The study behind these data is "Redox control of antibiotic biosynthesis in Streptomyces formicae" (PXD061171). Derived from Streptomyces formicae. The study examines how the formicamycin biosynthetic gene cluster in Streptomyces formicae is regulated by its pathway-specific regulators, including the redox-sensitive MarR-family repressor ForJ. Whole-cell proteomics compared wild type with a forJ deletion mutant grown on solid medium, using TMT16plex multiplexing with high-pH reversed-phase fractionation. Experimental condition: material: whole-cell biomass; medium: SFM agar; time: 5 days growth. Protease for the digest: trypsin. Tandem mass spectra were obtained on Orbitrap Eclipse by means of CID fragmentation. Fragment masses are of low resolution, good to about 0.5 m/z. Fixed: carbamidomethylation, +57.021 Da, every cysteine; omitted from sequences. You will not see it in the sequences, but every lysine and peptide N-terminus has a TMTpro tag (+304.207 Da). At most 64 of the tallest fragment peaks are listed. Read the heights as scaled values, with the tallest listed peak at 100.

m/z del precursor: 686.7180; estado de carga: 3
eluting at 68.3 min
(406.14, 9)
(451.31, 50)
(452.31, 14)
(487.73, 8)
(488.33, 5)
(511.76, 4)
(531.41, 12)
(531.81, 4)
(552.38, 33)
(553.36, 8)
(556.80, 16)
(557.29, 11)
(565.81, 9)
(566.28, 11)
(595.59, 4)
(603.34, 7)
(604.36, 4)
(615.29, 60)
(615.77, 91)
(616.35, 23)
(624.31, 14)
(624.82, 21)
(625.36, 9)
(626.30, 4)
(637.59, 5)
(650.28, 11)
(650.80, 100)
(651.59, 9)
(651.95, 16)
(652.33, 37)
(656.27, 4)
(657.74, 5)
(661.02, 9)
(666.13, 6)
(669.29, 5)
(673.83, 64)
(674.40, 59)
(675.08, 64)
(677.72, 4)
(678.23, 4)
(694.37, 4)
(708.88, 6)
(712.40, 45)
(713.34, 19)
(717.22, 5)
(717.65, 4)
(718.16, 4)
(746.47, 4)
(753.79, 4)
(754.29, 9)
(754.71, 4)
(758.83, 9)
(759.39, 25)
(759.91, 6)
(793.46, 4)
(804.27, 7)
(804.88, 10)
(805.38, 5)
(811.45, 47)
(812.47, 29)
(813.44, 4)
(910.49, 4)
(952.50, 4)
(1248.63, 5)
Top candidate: AELVGAESSVVCTK (90%)
Elemental formula: C76[13C]14H154N18[15N]4O29S
Monoisotopic mass: 2057.1324 Da
Error: -0.1 ppm
Backbone bonds with an ion: 7 of 13
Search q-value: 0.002
From protein: Probable subtilase-type protease inhibitor (sti, A0A291Q0S2)
Taxon: Streptomyces formicae
Observed mass: 2057.132 Da
Residues the ladder does not order: A1-E7
What each peak is:
(406.14, 9) y4^2
(451.31, 50) y1
(452.31, 14) y1 13C
(487.73, 8) b7^2
(488.33, 5) ?
(511.76, 4) ?
(531.41, 12) b8^2
(531.81, 4) ?
(552.38, 33) y2
(553.36, 8) y2 13C
(556.80, 16) ?
(557.29, 11) ?
(565.81, 9) b9-H2O^2
(566.28, 11) ?
(595.59, 4) ?
(603.34, 7) ?
(604.36, 4) ?
(615.29, 60) b10-H2O^2
(615.77, 91) ?
(616.35, 23) ?
(624.31, 14) ?
(624.82, 21) b10^2
(625.36, 9) ?
(626.30, 4) ?
(637.59, 5) ?
(650.28, 11) ?
(650.80, 100) ?
(651.59, 9) ?
(651.95, 16) ?
(652.33, 37) ?
(656.27, 4) ?
(657.74, 5) ?
(661.02, 9) ?
(666.13, 6) ?
(669.29, 5) ?
(673.83, 64) b11^2
(674.40, 59) ?
(675.08, 64) ?
(677.72, 4) ?
(678.23, 4) ?
(694.37, 4) y3-H2O
(708.88, 6) ?
(712.40, 45) y3
(713.34, 19) y3 13C
(717.22, 5) ?
(717.65, 4) ?
(718.16, 4) ?
(746.47, 4) ?
(753.79, 4) ?
(754.29, 9) b12^2
(754.71, 4) ?
(758.83, 9) ?
(759.39, 25) ?
(759.91, 6) ?
(793.46, 4) y4-H2O
(804.27, 7) ?
(804.88, 10) b13^2
(805.38, 5) ?
(811.45, 47) y4
(812.47, 29) y4 13C
(813.44, 4) ?
(910.49, 4) y5
(952.50, 4) ?
(1248.63, 5) ?